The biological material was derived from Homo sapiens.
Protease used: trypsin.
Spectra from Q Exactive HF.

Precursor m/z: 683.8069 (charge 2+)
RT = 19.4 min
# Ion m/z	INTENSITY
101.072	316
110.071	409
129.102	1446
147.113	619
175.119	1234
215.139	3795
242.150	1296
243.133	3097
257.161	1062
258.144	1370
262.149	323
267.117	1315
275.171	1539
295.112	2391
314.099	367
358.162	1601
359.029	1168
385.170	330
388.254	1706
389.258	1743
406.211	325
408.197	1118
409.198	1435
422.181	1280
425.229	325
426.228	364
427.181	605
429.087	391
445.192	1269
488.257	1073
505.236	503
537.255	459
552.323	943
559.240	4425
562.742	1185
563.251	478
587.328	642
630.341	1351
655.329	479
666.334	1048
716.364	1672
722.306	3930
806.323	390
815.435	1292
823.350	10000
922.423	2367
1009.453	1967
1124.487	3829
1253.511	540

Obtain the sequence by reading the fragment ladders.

The precursor's neutral mass is 1365.599 Da, given m/z 683.8069 and charge 2+.

Take water plus a proton (19.018) as the start and read the y series from the C-terminus:
y1 175.119: +156.101 = R
y2 262.149: +87.030 = S
y3 422.181: +160.032 = C(+57.02)
y4 559.240: +137.059 = H
y5 722.306: +163.066 = Y
y6 823.350: +101.044 = T
y7 922.423: +99.073 = V
y8 1009.453: +87.030 = S
y9 1124.487: +115.034 = D
y10 1253.511: +129.024 = E
Interval from the last y ion to the full peptide (MH+): 113.10 = L/I

b ladder, read from the N-terminal end, beginning with a proton (1.007):
b2 243.133: +242.126 = possibly E + L/I, or K + N
b3 358.162: +115.029 = D
b4 445.192: +87.030 = S

The assignment is LEDSVTYHC[Carbamidomethyl]SR, and calculation gives its mass as 1365.598 Da. The steps do not tell L from I, so the letters chosen there are not shown by the ladders.

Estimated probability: 99%
Annotation: 110.071 is imm(H), 175.119 is y(1), 215.139 is a(2), 243.133 is b(2), 262.149 is y(2), 358.162 is b(3), 422.181 is y(3), 427.181 is b(4)-H2O, 445.192 is b(4), 505.236 is y(8)++, 559.240 is y(4), 562.742 is y(9)++, 722.306 is y(5), 806.323 is y(6)-NH3, 823.350 is y(6), 922.423 is y(7), 1009.453 is y(8), 1124.487 is y(9), 1253.511 is y(10)